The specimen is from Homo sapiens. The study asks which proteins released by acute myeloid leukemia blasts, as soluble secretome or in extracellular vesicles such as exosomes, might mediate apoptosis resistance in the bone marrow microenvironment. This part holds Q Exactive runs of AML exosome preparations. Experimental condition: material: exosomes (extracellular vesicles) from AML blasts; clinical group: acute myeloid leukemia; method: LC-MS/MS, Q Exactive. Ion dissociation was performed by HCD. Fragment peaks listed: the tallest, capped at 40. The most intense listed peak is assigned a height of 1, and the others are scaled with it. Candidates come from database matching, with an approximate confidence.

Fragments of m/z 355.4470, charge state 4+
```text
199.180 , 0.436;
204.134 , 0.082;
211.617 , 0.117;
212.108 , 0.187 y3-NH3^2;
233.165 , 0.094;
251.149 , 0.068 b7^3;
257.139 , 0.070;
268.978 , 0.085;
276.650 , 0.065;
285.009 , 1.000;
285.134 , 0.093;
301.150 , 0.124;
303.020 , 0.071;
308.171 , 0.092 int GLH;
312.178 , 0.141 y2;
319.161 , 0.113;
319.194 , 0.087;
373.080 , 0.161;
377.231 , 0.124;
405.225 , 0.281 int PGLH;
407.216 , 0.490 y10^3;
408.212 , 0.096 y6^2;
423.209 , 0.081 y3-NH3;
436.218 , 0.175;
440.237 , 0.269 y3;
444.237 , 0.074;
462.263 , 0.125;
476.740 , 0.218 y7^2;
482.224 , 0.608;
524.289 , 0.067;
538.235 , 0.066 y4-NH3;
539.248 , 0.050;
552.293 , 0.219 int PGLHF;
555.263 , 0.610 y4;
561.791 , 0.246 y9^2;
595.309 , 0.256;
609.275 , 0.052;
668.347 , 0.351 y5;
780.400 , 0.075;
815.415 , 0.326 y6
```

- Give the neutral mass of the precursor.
  By the relation M = (m/z − 1.00728) × 4, M is 1417.759 Da.

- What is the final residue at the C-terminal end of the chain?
  Residue: arginine (R).

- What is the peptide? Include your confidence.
  AKPGLHFIDQHR 99%

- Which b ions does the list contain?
  b7.

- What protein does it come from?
  Apoptosis-associated speck-like protein containing a CARD (PYCARD, Q9ULZ3), residues 108 to 119.

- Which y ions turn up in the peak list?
  y2, y3, y4, y5, y6, y7, y9 and y10.